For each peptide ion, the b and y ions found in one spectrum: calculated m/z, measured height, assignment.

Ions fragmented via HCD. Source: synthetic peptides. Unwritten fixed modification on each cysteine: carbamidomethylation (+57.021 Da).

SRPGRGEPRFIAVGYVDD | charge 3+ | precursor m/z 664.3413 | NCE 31
134.045	187	y1
249.072	812	y2
277.662	62	b5++
348.140	125	y3
370.694	905	b7++
497.270	94	b9++
554.316	62	b5
570.805	62	b10++
626.322	531	y11++
627.347	62	b11++
662.865	156	b12++
712.399	125	b13++
740.910	437	b14++
822.442	999	b15++
871.976	437	b16++
874.442	343	y16++
929.490	94	b17++
1251.637	125	y11

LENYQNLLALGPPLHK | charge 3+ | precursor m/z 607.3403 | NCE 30
147.113	140	y1
243.134	370	b2
284.172	170	y2
324.695	90	y6++
357.177	100	b3
381.237	90	y7++
416.756	40	y8++
494.309	170	y4
591.361	669	y5
648.383	999	y6
761.467	470	y7
762.342	350	b6
789.444	100	y14++
832.504	749	y8
875.426	300	b7
945.588	360	y9
1172.715	100	y11

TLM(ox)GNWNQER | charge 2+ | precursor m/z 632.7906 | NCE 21
175.119	50	y1
215.139	150	b2
304.162	50	y2
362.174	60	b3
419.196	30	b4
432.220	70	y3
525.725	999	y8++
533.239	50	b5
546.263	130	y4
582.267	90	y9++
719.318	20	b6
732.342	120	y5
833.361	20	b7
846.385	60	y6
903.407	340	y7
1050.442	320	y8

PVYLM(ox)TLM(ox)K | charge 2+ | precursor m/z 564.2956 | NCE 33
147.113	266	y1
197.128	999	b2
294.148	333	y2
360.192	316	b3
407.232	117	y3
466.235	33	y7++
473.276	83	b4
508.280	200	y4
620.311	166	b5
655.315	250	y5
721.359	117	b6
768.399	316	y6
834.443	33	b7
931.463	899	y7
1030.531	250	y8

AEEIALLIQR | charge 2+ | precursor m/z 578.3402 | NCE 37
175.119	190	y1
201.087	689	b2
303.178	110	y2
330.130	360	b3
416.262	240	y3
443.214	50	b4
514.251	40	b5
529.346	410	y4
642.430	460	y5
713.467	999	y6
826.551	370	y7
955.594	340	y8

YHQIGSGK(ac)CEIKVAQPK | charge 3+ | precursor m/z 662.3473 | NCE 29
147.113	160	y1
244.166	480	y2
301.130	999	b2
429.188	390	b3
443.261	60	y4
542.272	60	b4
650.358	50	y11++
670.425	140	y6
693.874	60	y12++
722.385	629	y13++
778.927	619	y14++
783.509	40	y7
842.956	719	y15++
871.438	100	b15++
912.551	40	y8
1072.582	140	y9
1443.762	40	y13

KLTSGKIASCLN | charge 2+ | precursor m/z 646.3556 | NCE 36
133.061	999	y1
242.186	571	b2
246.145	381	y2
343.234	238	b3
400.255	95	b8++
406.175	190	y3
430.266	95	b4
443.771	143	b9++
487.287	857	b5
523.787	190	b10++
615.382	428	b6
677.329	143	y6
728.466	381	b7
799.504	428	b8
862.445	190	y8
886.536	238	b9
949.477	285	y9
1046.566	381	b10
1050.525	619	y10
1159.650	95	b11
1163.609	190	y11